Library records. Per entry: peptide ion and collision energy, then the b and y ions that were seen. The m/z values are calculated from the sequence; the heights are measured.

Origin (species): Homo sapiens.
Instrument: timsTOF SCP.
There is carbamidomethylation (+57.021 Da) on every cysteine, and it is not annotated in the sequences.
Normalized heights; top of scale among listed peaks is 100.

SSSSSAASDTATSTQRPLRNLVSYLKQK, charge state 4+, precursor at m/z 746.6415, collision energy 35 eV
#1 262.1034/96 (b3)
#2 275.1714/51 (y2)
#3 349.1354/100 (b4)
#4 507.2045/8 (b6)
#5 578.2416/19 (b7)
#6 665.2737/9 (b8)
#7 679.4138/83 (y5)
#8 729.9432/77 (y12++)
#9 766.4457/35 (y6)
#10 966.0629/24 (y16++)

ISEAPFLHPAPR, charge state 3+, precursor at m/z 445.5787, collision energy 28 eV
#1 272.1717/51 (y2)
#2 289.1639/71 (y5++)
#3 343.2088/33 (y3)
#4 345.7059/13 (y6++)
#5 419.2401/26 (y7++)
#6 440.2616/100 (y4)
#7 467.7665/84 (y8++)
#8 498.2558/42 (b5)
#9 503.2851/34 (y9++)
#10 577.3205/56 (y5)
#11 645.3243/24 (b6)
#12 690.4045/19 (y6)
#13 837.4730/21 (y7)
#14 934.5258/32 (y8)

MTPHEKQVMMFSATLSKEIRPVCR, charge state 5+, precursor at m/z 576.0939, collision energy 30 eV
#1 335.1496/7 (y2)
#2 400.7316/27 (y6++)
#3 426.7053/59 (b7++)
#4 465.2529/100 (y7++)
#5 476.2395/38 (b8++)
#6 529.3004/39 (y8++)
#7 531.2708/13 (y4)
#8 541.7597/37 (b9++)
#9 572.8164/64 (y9++)
#10 629.3585/96 (y10++)
#11 679.8823/37 (y11++)
#12 680.8141/6 (b11++)
#13 715.4008/100 (y12++)
#14 724.3447/34 (b6)
#15 758.9169/19 (y13++)
#16 800.4559/24 (y6)
#17 832.4510/39 (y14++)
#18 852.4033/6 (b7)
#19 897.9713/36 (y15++)
#20 929.4985/41 (y7)
#21 951.4717/43 (b8)
#22 963.4915/27 (y16++)
#23 1082.5122/12 (b9)